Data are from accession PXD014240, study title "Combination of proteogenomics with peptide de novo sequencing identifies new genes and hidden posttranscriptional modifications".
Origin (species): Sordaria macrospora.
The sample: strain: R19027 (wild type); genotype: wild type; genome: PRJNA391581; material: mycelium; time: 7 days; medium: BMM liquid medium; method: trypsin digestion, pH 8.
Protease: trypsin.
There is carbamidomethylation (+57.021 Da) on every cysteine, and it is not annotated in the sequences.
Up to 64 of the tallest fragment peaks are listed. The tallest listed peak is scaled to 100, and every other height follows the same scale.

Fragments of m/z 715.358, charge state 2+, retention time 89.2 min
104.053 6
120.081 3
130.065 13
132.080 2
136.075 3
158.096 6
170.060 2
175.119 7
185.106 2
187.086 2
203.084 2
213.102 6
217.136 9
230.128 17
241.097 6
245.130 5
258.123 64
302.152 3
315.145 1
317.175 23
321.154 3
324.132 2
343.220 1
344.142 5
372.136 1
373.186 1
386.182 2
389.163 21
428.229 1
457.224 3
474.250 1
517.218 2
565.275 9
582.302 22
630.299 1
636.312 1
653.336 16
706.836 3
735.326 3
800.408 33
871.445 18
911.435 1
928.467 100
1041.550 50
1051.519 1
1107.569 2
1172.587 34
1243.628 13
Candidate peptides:
#1 WAMLGAFAPFYR (0.99)
Modifications: none
Theoretical neutral mass: 1428.7013 Da
Matched intensity: 83%
Bond coverage: 9 of 11
Protein: Probable alpha/beta-glucosidase agdC (SMACR_08332, A0A8S8ZNX0)
Taxon: Sordaria macrospora
Neutral mass: 1428.701 Da
Peak annotations: 104.05 [Imm-M] | 120.08 [Imm-F] | 136.08 [Imm-Y] | 175.12 [y1] | 203.08 [int. AM] | 217.14 [int. ML-CO] | 230.13 [a2] | 245.13 [int. ML] | 258.12 [b2] | 302.15 [int. MLG] | 321.15 [y2-NH3] | 389.16 [b3] | 565.28 [y4-NH3] | 582.30 [y4] | 630.30 [b6] | 636.31 [y5-NH3] | 653.34 [y5] | 706.84 [parent-NH3^2] | 800.41 [y6] | 871.45 [y7] | 911.44 [y8-NH3] | 928.47 [y8] | 1041.55 [y9] | 1172.59 [y10] | 1243.63 [y11]